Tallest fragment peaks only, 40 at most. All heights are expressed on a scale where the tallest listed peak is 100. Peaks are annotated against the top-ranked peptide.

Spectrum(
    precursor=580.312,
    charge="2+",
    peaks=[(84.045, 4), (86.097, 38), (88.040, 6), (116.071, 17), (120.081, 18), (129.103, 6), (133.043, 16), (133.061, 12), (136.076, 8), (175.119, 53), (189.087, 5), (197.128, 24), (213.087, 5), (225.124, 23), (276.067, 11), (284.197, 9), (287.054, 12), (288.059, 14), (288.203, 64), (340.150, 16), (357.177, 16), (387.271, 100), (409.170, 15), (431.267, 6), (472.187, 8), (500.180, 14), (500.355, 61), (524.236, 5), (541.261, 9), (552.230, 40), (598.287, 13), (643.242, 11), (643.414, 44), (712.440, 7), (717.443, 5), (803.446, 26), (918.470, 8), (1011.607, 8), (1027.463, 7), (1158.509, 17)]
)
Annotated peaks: 84.045: immonium Q-NH3 | 86.097: immonium L/I | 88.040: immonium D | 133.043: immonium C(cam) | 175.119: y1 | 225.124: b2-NH3 | 276.067: int. DC(+57.02) | 288.203: y2 | 340.150: b3-NH3 | 357.177: b3 | 387.271: y3 | 500.180: b4-NH3 | 500.355: y4 | 643.242: b5-NH3 | 643.414: y5 | 803.446: y6 | 918.470: y7
First choice: QLDC(+57.02)E(+14.02)LVIR, possible, 45%; QLDC(+57.02)E(+14.02)IVIR, possible, 45%
These differ only by I and L, which have the same mass.
Precursor neutral mass: 1158.609 Da

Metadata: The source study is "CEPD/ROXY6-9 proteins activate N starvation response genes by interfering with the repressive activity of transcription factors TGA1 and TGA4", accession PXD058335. Sample from Arabidopsis thaliana. Sample details: strain: Col-0; material: root; treatment: biotin 150 µM, 1 h; extract: streptavidin pull-down of biotinylated proteins. Protein digestion was performed with trypsin. The mass spectrometer was Q Exactive HF. Peaks come from MaxQuant's processed lists, in which most multiply charged fragments are given as 1+.